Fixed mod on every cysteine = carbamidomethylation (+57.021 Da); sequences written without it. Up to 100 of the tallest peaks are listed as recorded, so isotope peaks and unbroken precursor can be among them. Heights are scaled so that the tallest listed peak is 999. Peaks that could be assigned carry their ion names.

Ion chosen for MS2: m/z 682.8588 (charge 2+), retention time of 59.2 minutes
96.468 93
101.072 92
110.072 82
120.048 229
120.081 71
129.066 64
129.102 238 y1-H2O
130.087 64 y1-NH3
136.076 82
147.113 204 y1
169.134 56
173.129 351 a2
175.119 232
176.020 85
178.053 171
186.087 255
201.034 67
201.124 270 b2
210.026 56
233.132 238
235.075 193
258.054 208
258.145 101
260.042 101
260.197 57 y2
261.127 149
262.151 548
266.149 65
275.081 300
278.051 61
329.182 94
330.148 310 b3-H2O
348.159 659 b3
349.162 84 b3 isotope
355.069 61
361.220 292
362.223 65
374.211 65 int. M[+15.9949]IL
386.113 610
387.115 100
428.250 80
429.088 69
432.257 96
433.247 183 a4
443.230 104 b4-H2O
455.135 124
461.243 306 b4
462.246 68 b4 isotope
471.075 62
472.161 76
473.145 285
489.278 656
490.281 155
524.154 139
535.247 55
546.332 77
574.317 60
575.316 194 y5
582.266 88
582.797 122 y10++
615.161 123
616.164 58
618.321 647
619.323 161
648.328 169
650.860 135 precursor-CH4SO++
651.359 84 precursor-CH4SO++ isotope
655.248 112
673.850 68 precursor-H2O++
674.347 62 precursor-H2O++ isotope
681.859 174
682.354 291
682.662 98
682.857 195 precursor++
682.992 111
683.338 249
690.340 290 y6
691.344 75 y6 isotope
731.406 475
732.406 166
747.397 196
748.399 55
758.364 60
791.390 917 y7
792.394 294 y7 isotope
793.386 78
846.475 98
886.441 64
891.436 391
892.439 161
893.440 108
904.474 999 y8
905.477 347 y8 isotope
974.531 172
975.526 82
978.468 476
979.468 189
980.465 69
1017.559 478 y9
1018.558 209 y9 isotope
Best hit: LSM[+15.9949]ILTDSNNIK
Confidence in the match: 0.99
Modified residues: oxidation on M3; Elemental formula: C57H101N15O21S; Monoisotopic mass: 1363.7017 Da; Error: +1.0 ppm; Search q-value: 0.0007; From protein: Lysine--tRNA ligase (WBGene00106999, A0A2A6B4U5); Residues: 519-530; Neutral mass: 1363.703 Da; Order not shown by the fragments: L1-S2, S8-N10

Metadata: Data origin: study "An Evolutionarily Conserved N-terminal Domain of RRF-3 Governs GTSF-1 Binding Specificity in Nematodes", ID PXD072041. The study's record names Caenorhabditis briggsae and Pristionchus pacificus. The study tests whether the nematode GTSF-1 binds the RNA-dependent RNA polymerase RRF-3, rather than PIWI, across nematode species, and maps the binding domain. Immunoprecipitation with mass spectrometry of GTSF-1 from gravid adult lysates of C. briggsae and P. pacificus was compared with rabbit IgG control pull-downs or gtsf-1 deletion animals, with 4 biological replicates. Conditions of this sample: material: whole animals (gravid adults); genotype: wild type; treatment: IgG control (rabbit IgG); time: adult; extract: immunoprecipitation. Digestion protease: trypsin. Instrument: Q Exactive Plus (fragmentation by HCD).